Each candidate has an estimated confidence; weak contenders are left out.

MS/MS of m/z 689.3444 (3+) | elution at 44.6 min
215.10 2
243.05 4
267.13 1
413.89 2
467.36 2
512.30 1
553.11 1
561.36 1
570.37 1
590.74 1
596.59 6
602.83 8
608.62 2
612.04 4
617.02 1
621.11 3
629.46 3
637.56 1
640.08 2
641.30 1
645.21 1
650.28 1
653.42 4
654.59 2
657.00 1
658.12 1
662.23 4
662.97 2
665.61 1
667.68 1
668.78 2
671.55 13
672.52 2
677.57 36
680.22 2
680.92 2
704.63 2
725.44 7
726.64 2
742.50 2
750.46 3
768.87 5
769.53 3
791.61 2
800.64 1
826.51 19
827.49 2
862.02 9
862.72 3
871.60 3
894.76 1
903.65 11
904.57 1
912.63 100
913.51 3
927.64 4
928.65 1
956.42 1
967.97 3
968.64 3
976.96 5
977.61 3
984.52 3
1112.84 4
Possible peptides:
  IETADEK[+8.0142]TNETTEEIQAK[+8.0142] [near certain, 99%]
Precursor mass error: +3.9 ppm | Intensity explained: 61% | Cleavages seen: 9 of 17 | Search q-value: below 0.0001 | Protein: Dihydrolipoamide acetyltransferase component of pyruvate dehydrogenase complex (NWMN_1421, A0A0H3K8P0) | Location: 74-91 | Precursor neutral mass: 2065.011 Da | Order not shown by the fragments: A4-D5, K7-E10, E14-K18
Annotated peaks: 912.63 is y(16)++, 826.51 is y(7)+, 671.55 is b(12)++, 903.65 is y(16)-H2O++, 862.02 is y(15)++, 602.83 is y(16)-H2O+++, 725.44 is y(6)+, 596.59 is y(5)+, 976.96 is y(17)++, 768.87 is y(13)++, 243.05 is b(2)+, 927.64 is y(8)+, 621.11 is b(11)++, 726.64 is y(6)+ iso1, 704.63 is y(12)++, 827.49 is y(7)+ iso1, 928.65 is y(8)+ iso1

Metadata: Organism(s): Staphylococcus aureus subsp. aureus str. Newman. The proteins were cleaved with trypsin. Fragmentation was carried out by CID. The fragment scans are low resolution (about ±0.5 m/z).